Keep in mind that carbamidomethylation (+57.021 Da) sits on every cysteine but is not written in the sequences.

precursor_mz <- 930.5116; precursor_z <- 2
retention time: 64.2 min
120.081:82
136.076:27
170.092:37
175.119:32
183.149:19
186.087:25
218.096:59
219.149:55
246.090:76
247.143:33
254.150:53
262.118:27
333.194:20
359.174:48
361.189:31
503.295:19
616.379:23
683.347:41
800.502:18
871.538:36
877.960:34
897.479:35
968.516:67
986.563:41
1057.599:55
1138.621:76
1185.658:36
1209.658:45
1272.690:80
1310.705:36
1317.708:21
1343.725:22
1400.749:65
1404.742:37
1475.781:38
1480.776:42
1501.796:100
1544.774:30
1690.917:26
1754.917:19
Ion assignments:
1317.71: y12
1404.74: y13
1475.78: y14
1185.66: y10-H2O
254.15: b3-H2O
Proposed peptide: GTIIASGGMELAK[+14.0157]LIDEK (0.15) or GTIIASGGMELAKLID[+14.0157]EK (0.10) or GTIIASGGMELAKLIDE[+14.0157]K (0.05)
Same sequence; the site is what is uncertain.

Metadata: Sample details: organism: Metallosphaera javensis; material: whole cells; treatment: none (host monoculture). Enzyme: trypsin. The instrument in this experiment was Orbitrap Exploris 480; ions were fragmented by HCD.